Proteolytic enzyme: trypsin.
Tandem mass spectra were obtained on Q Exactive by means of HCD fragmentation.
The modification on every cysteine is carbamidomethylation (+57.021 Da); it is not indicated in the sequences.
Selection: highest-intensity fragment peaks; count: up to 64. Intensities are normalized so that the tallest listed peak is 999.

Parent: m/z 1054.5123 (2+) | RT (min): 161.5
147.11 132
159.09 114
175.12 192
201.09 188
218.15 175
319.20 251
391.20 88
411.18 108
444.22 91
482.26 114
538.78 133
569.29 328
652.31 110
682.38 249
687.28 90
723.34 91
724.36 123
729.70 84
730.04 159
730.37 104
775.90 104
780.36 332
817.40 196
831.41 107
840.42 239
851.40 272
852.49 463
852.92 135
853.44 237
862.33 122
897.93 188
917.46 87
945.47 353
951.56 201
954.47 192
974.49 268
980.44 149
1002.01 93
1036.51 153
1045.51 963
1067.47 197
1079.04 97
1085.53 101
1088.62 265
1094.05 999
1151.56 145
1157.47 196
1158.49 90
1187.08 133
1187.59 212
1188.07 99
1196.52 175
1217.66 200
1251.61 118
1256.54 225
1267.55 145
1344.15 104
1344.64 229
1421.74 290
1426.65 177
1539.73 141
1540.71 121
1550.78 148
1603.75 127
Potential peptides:
1. EALDEEGFEHVGIISYTAK - very strong, 99%
Mods: none; Calculated monoisotopic mass: 2107.0110 Da; Precursor error: -0.4 ppm; Explained intensity: 49%; Cleavages seen: 15 of 18; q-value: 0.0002; Measured neutral mass: 2107.010 Da; Residues whose order the peaks leave open: E1-A2, G7-F8, G12-I13
Peak identities: 147.11 is y1, 201.09 is b2, 218.15 is y2, 319.20 is y3, 411.18 is b4-H2O, 482.26 is y4, 569.29 is y5, 682.38 is y6, 687.28 is b6, 775.90 is y14++, 831.41 is y15-H2O++, 840.42 is y15++, 852.49 is y8, 897.93 is y16++, 945.47 is y17-H2O++, 951.56 is y9, 954.47 is y17++, 1045.51 is parent-H2O++, 1088.62 is y10, 1157.47 is b10, 1217.66 is y11, 1256.54 is b11, 1421.74 is y13, 1426.65 is b13, 1539.73 is b14, 1550.78 is y14